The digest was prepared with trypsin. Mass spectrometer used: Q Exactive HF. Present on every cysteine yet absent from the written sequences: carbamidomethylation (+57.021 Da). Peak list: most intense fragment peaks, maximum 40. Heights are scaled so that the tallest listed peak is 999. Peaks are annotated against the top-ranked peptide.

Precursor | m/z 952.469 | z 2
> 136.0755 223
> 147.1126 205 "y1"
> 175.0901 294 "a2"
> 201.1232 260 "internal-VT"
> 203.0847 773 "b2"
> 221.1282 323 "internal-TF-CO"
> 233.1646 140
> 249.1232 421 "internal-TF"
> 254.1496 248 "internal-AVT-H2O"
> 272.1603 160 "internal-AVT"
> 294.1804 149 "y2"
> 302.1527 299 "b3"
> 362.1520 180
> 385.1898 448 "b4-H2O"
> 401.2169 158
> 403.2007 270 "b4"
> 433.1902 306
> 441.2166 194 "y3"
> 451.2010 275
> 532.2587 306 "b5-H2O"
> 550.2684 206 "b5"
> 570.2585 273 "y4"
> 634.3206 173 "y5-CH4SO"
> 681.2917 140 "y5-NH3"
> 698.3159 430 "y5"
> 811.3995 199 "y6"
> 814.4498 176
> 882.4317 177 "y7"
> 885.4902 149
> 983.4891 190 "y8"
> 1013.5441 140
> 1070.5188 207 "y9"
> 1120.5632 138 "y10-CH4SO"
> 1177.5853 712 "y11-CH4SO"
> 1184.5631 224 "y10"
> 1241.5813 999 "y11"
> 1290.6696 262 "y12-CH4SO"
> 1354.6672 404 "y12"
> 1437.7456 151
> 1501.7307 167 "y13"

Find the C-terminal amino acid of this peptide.
Residue: lysine (K).

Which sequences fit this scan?
1. MAVTFIGNSTAIQEM(+15.99)FK (prob. 99%)

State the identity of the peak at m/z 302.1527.
What appears at m/z 302.1527 is b3, namely the first 3 residues (MAV), charge 1+.

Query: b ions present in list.
b2, b3, b4 and b5.

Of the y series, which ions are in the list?
y1, y2, y3, y4, y5, y6, y7, y8, y9, y10, y11, y12 and y13.

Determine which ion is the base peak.
The ion observed at m/z 1241.5813 is y11. It represents the last 11 residues (GNSTAIQEMFK), charge 1+.